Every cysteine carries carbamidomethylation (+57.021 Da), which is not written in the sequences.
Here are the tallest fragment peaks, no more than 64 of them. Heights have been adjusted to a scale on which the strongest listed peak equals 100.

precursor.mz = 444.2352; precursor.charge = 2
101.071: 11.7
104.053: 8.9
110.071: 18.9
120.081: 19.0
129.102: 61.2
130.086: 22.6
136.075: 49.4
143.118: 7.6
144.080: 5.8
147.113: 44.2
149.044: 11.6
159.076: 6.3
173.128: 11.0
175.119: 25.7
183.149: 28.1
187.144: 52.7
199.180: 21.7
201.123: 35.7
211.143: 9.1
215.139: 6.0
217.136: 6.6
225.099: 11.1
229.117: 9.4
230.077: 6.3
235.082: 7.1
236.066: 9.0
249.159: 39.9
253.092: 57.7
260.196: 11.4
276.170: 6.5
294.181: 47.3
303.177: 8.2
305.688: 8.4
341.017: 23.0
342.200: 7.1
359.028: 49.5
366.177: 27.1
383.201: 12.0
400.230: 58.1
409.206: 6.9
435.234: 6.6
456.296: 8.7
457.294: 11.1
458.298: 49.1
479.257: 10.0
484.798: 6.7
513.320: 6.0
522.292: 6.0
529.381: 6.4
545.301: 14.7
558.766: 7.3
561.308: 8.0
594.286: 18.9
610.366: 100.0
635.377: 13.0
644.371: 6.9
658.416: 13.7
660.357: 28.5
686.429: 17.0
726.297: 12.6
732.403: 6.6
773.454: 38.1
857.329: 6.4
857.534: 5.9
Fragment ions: {"147.113": "y(1)", "294.181": "y(2)", "409.206": "y(3)", "522.292": "y(4)", "635.377": "y(5)", "253.092": "b(2)", "366.177": "b(3)", "479.257": "b(4)", "594.286": "b(5)", "129.102": "y(1)-H2O", "130.086": "y(1)-NH3", "276.170": "y(2)-H2O", "235.082": "b(2)-H2O", "225.099": "a(2)", "435.234": "precursor-H2O^2", "342.200": "int(LID)", "110.071": "imm(H)", "120.081": "imm(F)"}
Peptide: DHLIDFK
Est. probability: 99%
Elemental formula: C41H62N10O12 | Calculated mass: 886.4549 Da | Mass error: +1.1 ppm | Intensity explained: 31% | Measured neutral mass: 886.456 Da | Order not shown by the fragments: D1-H2

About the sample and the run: The biological material was derived from Mus musculus. The sample: material: testis; genotype: Dnali1 knockout; treatment: anti-DNALI1 immunoprecipitation; extract: anti-DNALI1 immunoprecipitate; method: Orbitrap Fusion HCD DDA. Digest: trypsin. Note that fragments of known charge are reported as if singly charged.